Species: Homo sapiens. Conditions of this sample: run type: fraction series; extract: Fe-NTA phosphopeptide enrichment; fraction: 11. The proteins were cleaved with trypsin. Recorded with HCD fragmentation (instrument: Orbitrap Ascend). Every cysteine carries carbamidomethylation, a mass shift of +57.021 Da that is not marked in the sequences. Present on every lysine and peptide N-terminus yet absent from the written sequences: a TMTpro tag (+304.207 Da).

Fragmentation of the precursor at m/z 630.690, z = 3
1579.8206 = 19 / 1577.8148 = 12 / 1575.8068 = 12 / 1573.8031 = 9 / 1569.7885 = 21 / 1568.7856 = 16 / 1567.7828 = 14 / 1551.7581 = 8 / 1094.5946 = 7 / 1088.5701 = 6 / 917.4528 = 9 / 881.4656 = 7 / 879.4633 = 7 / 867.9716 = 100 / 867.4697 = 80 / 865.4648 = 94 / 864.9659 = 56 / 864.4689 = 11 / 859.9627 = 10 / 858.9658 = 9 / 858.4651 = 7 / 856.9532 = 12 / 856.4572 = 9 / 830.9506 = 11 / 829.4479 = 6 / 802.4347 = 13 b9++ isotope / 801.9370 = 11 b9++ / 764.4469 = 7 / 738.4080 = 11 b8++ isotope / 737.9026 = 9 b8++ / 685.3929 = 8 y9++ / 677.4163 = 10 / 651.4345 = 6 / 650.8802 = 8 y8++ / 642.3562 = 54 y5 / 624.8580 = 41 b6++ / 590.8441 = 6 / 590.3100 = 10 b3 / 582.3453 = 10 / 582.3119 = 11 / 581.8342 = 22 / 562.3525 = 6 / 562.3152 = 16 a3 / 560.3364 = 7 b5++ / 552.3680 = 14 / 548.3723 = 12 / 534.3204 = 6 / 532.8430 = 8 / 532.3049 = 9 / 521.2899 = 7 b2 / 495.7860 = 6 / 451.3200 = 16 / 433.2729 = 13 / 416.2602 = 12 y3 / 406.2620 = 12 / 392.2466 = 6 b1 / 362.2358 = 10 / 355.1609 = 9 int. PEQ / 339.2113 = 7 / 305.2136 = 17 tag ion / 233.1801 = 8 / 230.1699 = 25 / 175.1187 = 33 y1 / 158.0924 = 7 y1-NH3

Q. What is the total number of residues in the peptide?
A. 11 residues in total.

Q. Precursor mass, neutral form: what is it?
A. Using (m/z − 1.00728) × 3, the mass is 1889.048 Da.

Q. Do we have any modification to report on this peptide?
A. Yes, list dehydration on S3.

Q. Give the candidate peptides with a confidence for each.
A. SES[-18.0106]PKEPEQLR
Assignment confidence: good

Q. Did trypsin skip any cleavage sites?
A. Count: 1. Location: after K5.

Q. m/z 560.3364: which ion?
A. m/z 560.3364 is labelled b5++, which refers to the first 5 residues (SESPK), charge 2+.